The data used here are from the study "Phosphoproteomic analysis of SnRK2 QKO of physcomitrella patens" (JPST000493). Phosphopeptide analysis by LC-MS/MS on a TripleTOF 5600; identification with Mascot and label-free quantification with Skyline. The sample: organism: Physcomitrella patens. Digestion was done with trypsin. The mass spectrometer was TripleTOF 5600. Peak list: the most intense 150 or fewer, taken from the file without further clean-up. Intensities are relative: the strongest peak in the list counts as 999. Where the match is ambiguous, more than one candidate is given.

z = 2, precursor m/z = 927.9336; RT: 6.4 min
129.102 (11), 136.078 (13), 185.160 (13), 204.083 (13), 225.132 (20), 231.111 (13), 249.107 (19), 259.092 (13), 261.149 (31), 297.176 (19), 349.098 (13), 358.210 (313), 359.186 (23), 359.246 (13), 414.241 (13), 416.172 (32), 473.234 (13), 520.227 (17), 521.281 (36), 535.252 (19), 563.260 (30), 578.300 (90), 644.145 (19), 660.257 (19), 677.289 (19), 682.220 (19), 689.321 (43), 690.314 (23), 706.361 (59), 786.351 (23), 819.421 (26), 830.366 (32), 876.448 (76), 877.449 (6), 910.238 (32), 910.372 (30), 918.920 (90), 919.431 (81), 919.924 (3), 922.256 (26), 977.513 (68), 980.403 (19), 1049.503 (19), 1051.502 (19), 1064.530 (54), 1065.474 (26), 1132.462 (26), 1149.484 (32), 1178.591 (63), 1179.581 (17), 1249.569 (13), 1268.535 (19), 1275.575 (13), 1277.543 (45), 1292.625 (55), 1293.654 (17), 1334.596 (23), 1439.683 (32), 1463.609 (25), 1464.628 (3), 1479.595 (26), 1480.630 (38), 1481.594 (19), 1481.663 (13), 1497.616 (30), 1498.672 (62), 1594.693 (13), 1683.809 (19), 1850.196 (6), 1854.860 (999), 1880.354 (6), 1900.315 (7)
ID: TAENFNNSTGLQGYPGGK
Reliability: very strong
Elemental formula: C79H119N23O29
Theoretical neutral mass: 1853.8544 Da
Backbone bonds with an ion: 12 of 17
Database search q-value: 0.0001
Measured neutral mass: 1853.853 Da
Order not fixed by the main ion series: T1-N4, G16-K18
Peak assignments: 358.210 y4 | 521.281 y5 | 578.300 y6 | 706.361 y7 | 819.421 y8 | 876.448 y9 | 977.513 y10 | 1064.530 y11 | 1178.591 y12 | 1292.625 y13 | 1439.683 y14 | 416.172 b4 | 677.289 b6 | 1334.596 b13 | 1594.693 b15 | 129.102 y1-H2O | 689.321 y7-NH3 | 1275.575 y13-NH3 | 660.257 b6-NH3 | 1480.630 b14-NH3 | 918.920 prec-H2O^2 | 1854.860 prec | 136.078 Imm-Y | 877.449 y9 13C